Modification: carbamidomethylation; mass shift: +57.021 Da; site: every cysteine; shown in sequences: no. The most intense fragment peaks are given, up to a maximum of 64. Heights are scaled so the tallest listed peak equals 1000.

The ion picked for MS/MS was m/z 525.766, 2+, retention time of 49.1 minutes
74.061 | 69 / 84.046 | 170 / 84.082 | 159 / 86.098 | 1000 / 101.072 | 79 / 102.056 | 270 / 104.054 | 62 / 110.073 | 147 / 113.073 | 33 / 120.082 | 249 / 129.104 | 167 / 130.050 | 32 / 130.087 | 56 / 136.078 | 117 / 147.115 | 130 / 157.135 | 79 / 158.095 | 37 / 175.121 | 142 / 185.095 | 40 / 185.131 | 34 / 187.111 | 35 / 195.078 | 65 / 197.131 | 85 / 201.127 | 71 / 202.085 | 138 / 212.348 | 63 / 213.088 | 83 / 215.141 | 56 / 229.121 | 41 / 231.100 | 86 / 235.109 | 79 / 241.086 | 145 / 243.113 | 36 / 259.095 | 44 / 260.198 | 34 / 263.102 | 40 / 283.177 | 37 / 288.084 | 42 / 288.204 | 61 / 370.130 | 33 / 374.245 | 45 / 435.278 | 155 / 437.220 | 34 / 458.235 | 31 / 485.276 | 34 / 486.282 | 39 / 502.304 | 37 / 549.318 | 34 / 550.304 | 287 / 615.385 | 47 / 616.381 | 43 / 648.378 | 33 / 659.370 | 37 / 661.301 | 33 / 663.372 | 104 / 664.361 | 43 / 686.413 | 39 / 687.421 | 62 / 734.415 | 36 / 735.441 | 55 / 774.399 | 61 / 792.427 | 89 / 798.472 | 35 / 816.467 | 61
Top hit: EEEIDFLR, probability 99%
Modified residues: none | Chemical formula: C46H71N11O17 | Cleavages seen: 5 of 7 | From protein: Eukaryotic translation initiation factor 3 subunit L (EIF3L, Q9Y262) | Species: Homo sapiens | Precursor neutral mass: 1049.517 Da | Peptide ends: one end was not made by the enzyme | Order taken from the database: E3-I4
Peak assignments: 175.12 y1, 288.20 y2, 435.28 y3, 550.30 y4, 792.43 y6, 259.10 b2, 158.10 y1-NH3, 241.09 b2-H2O, 370.13 b3-H2O, 102.06 a1, 231.10 a2, 201.13 ID-CO internal, 229.12 ID internal, 84.05 imm E-H2O, 86.10 imm L/I, 120.08 imm F

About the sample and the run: Taxonomy: Homo sapiens. Experimental condition: strain: HK-2; material: cells; treatment: sodium oxalate. The peptides result from digestion with trypsin. MS/MS on Q Exactive, fragmentation by HCD.